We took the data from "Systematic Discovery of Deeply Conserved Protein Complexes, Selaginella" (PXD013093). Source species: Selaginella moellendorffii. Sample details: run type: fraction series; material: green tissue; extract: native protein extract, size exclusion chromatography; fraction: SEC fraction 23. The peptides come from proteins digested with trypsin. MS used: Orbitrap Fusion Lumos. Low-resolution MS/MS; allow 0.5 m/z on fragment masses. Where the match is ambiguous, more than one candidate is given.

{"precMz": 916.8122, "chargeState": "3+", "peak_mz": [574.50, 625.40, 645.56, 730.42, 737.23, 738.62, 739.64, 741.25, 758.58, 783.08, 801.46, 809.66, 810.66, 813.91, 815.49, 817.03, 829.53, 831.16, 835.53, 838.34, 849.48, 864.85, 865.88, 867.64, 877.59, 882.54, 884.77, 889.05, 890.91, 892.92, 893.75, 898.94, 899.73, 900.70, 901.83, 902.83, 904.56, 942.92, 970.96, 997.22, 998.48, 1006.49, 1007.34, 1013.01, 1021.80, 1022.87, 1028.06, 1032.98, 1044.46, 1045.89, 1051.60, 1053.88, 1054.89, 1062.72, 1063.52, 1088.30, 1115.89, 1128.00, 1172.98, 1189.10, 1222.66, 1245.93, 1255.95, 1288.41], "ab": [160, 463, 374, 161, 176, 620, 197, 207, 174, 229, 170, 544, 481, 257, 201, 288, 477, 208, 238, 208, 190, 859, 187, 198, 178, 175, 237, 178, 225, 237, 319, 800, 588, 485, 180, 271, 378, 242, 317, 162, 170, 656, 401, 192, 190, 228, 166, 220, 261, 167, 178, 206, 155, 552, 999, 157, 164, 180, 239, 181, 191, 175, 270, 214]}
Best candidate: [Gln->pyro-Glu]-QIDDGLIAVIYASAYGNTAALAQAISR, 99%
Modified residues: cyclisation to pyroglutamate on the N-terminus; Elemental formula: C122H194N32O40; Calculated monoisotopic mass: 2747.4130 Da; Error: +0.6 ppm; Cleavages seen: 12 of 26; Observed mass: 2747.415 Da; Stretches of unproven order: Q1-L6, V9-I10, S13-Y15, N17-A19, Q23-R27
Fragment ions: 864.85 (y17(2+)); 1006.49 (y20(2+)); 738.62 (b7); 1062.72 (y21(2+)); 809.66 (b8); 829.53 (y8); 625.40 (b6); 645.56 (y6); 970.96 (y19(2+)); 1255.95 (b12); 1172.98 (y12); 783.08 (y16(2+)); 739.64 (b7 isotope); 1021.80 (b10); 758.58 (y7); 1115.89 (y11); 574.50 (y5); 1088.30 (b22(2+))